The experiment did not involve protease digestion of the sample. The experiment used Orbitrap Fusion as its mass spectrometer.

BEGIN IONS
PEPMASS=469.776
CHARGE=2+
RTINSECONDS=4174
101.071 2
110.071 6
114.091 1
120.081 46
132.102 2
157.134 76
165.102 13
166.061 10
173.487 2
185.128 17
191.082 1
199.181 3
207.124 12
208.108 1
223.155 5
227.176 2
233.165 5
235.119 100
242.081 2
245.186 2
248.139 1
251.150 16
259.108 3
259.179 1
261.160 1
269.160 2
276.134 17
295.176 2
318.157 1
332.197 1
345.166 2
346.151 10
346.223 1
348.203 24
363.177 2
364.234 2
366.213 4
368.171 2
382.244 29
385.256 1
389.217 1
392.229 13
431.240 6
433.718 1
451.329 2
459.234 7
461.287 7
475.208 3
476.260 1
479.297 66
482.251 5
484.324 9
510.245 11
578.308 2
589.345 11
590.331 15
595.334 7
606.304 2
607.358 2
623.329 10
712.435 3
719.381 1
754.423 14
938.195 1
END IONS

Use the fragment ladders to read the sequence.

Since the precursor at m/z 469.776 has charge 2+, its neutral mass is 937.537 Da.

y ladder, starting at 19.018 for water plus a proton, read from the C-terminus:
y1 132.102: +113.084 = L/I
y2 245.186: +113.084 = L/I
y3 382.244: +137.058 = H
y4 479.297: +97.053 = P
y5 607.358: +128.061 = Q
y6 754.423: +147.065 = F
From the end of the y ladder to the whole peptide (MH+): 184.12 = possibly A + L/I (order not shown)

The b ladder begins at 1.007 (a proton) and is read from the N-terminus:
b2 185.128: +184.121 = possibly A + L/I (order not shown)
b3 332.197: +147.069 = F

These singly charged ions give only part of the sequence: [gap 184.121]FQPHLL. Leu and Ile weigh the same, so both are written L.

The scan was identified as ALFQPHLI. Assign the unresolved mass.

184.121 = AL (calculated 184.121)
Total: 937.539 Da calculated, 937.537 Da from the precursor.

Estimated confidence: almost certain
Identified fragments: internal-PH at 235.119 | a2 at 157.134 | y4 at 479.297 | imm(F) at 120.081 | y3 at 382.244 | internal-PHL at 348.203 | b2 at 185.128 | internal-FQ at 276.134 | internal-HL at 251.150 | y5-NH3 at 590.331 | y6 at 754.423 | internal-PH-CO at 207.124 | internal-FQPH at 510.245 | y4-H2O at 461.287 | imm(H) at 110.071 | internal-HL-CO at 223.155 | internal-LF-CO at 233.165 | y2 at 245.186 | y2-H2O at 227.176 | internal-QPH at 363.177 | imm(Q) at 101.071 | y5 at 607.358 | y3-H2O at 364.234 | y1 at 132.102 | y1-H2O at 114.091 | internal-LF at 261.160 | b3 at 332.197 | internal-QPHL at 476.260 | internal-FQ-CO at 248.139 | internal-LFQ at 389.217